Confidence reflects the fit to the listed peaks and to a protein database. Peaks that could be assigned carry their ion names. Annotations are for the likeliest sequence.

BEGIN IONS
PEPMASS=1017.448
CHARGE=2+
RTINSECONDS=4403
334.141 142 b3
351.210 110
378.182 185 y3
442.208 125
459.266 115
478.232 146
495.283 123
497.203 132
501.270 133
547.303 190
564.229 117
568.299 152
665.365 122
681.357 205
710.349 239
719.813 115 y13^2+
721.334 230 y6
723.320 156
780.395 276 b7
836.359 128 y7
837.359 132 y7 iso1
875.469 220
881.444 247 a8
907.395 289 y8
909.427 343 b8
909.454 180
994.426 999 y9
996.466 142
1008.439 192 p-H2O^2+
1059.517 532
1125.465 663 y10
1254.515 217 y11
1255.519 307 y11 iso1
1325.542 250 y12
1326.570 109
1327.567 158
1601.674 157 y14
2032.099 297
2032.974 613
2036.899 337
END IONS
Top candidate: GFEVYLAEMSADNQTC[+71.0371]GK
Confidence in the match: 0.99
Not ruled out: none
Modified residues: propionamide on C16 | Formula: C86H132N22O31S2 | Explained intensity: 51% | Bonds covered: 11 of 17 | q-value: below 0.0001 | Source protein: YLP motif-containing protein 1 (YLPM1, P49750) | Position in protein: 1952-1969 | Protein's organism: Homo sapiens | Precursor neutral mass: 2032.881 Da | Residues the ladder does not order: G1-E3, N13-T15, C16-K18

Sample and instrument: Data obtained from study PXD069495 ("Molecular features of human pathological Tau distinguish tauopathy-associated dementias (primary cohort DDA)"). Sample origin: Homo sapiens. Recorded for this sample: material: cerebral cortex; clinical group: chronic traumatic encephalopathy; extract: sarkosyl-insoluble fraction. Peptides were generated by digestion with trypsin. Acquired on timsTOF Pro.